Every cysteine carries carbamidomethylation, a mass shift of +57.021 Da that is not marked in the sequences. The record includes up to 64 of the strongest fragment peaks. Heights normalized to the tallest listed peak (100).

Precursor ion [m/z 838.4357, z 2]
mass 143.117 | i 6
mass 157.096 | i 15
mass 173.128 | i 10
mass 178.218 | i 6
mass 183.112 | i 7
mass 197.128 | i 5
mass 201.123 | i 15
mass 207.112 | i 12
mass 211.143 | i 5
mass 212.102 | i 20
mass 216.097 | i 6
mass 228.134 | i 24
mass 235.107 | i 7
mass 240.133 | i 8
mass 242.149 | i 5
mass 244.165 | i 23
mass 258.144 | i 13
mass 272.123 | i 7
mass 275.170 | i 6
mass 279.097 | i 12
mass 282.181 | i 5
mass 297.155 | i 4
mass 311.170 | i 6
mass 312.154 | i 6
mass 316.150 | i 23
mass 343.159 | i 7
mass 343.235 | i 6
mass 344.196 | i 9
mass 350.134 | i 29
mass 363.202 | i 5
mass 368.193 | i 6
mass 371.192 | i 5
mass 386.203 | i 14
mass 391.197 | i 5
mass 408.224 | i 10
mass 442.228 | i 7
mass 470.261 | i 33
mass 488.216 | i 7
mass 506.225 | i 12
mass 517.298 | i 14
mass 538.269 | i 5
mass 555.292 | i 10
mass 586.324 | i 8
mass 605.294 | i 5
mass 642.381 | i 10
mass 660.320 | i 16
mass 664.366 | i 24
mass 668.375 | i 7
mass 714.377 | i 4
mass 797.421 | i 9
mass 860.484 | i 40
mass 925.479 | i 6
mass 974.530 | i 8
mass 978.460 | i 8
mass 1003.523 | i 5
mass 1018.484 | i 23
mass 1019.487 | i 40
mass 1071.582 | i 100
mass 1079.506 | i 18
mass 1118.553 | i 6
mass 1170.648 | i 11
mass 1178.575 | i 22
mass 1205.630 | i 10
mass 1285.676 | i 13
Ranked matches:
1) GVAYDVPNPVFLEQK (0.99)
PTMs: none
Chemical formula: C78H118N18O23
Theoretical neutral mass: 1674.8617 Da
Explained intensity: 49%
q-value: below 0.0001
Species: Homo sapiens
Measured neutral mass: 1674.857 Da
Order taken from the database: G1-V2, P9-V10, L12-E13, Q14-K15
Marked peaks:
mass 143.117 | i 6 | ann ?
mass 157.096 | i 15 | ann b2
mass 173.128 | i 10 | ann ?
mass 178.218 | i 6 | ann ?
mass 183.112 | i 7 | ann ?
mass 197.128 | i 5 | ann ?
mass 201.123 | i 15 | ann ?
mass 207.112 | i 12 | ann ?
mass 211.143 | i 5 | ann ?
mass 212.102 | i 20 | ann ?
mass 216.097 | i 6 | ann ?
mass 228.134 | i 24 | ann b3
mass 235.107 | i 7 | ann ?
mass 240.133 | i 8 | ann ?
mass 242.149 | i 5 | ann ?
mass 244.165 | i 23 | ann ?
mass 258.144 | i 13 | ann y2-NH3
mass 272.123 | i 7 | ann ?
mass 275.170 | i 6 | ann y2
mass 279.097 | i 12 | ann ?
mass 282.181 | i 5 | ann ?
mass 297.155 | i 4 | ann ?
mass 311.170 | i 6 | ann internal VPN
mass 312.154 | i 6 | ann internal DVP
mass 316.150 | i 23 | ann ?
mass 343.159 | i 7 | ann ?
mass 343.235 | i 6 | ann ?
mass 344.196 | i 9 | ann internal PVF
mass 350.134 | i 29 | ann internal AYD
mass 363.202 | i 5 | ann a4
mass 368.193 | i 6 | ann ?
mass 371.192 | i 5 | ann internal LEQ
mass 386.203 | i 14 | ann y3-H2O
mass 391.197 | i 5 | ann b4
mass 408.224 | i 10 | ann internal VPNP
mass 442.228 | i 7 | ann ?
mass 470.261 | i 33 | ann ?
mass 488.216 | i 7 | ann b5-H2O
mass 506.225 | i 12 | ann b5
mass 517.298 | i 14 | ann y4
mass 538.269 | i 5 | ann ?
mass 555.292 | i 10 | ann internal PNPVF
mass 586.324 | i 8 | ann internal PVFLE
mass 605.294 | i 5 | ann b6
mass 642.381 | i 10 | ann ?
mass 660.320 | i 16 | ann ?
mass 664.366 | i 24 | ann y5
mass 668.375 | i 7 | ann internal PNPVFL
mass 714.377 | i 4 | ann internal PVFLEQ
mass 797.421 | i 9 | ann ?
mass 860.484 | i 40 | ann y7
mass 925.479 | i 6 | ann ?
mass 974.530 | i 8 | ann y8
mass 978.460 | i 8 | ann ?
mass 1003.523 | i 5 | ann ?
mass 1018.484 | i 23 | ann ?
mass 1019.487 | i 40 | ann ?
mass 1071.582 | i 100 | ann y9
mass 1079.506 | i 18 | ann ?
mass 1118.553 | i 6 | ann ?
mass 1170.648 | i 11 | ann y10
mass 1178.575 | i 22 | ann ?
mass 1205.630 | i 10 | ann ?
mass 1285.676 | i 13 | ann y11

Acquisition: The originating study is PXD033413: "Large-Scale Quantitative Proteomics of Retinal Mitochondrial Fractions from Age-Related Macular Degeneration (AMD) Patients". Biological source: Homo sapiens. The sample: material: retinal pigment epithelium, organelle-enriched fraction; clinical group: early AMD (Minnesota Grading System stage 2). Proteins were subjected to digestion with trypsin. These spectra were measured on Orbitrap Fusion Lumos.